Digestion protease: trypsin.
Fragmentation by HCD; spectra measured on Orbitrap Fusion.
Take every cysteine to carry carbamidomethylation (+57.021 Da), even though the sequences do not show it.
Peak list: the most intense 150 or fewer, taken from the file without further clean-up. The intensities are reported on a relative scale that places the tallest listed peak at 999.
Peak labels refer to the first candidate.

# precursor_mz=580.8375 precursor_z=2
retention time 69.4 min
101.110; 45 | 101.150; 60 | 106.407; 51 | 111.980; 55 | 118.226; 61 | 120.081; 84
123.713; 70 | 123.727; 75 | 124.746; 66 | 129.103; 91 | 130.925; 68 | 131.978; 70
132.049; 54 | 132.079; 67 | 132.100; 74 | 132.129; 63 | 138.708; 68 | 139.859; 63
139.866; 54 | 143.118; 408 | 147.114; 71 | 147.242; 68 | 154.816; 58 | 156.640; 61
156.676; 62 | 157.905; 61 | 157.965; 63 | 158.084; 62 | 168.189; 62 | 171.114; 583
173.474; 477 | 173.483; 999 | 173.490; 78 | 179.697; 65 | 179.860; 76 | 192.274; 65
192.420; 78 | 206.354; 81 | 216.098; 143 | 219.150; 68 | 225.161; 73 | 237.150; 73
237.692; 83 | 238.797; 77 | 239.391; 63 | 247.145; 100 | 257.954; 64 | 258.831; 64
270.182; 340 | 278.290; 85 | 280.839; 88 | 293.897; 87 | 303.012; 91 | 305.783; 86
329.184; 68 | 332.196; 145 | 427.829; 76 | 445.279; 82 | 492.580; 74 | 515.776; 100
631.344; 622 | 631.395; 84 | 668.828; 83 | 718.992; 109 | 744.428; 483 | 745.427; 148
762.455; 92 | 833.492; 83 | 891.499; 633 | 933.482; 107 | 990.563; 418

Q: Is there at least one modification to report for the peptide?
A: No modification to report.

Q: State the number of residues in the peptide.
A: A total of 11 residues.

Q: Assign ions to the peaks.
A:
y1	147.114
y3	332.196
y4	445.279
y6	631.344
y7	744.428
y8	891.499
y9	990.563
b2	171.114
b3	270.182
y1-H2O	129.103
a2	143.118
internal VF-CO	219.150
internal VF	247.145
immonium F	120.081
y7 isotope	745.427

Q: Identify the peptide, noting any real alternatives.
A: {"AVVFLGELGQK": "near certain"}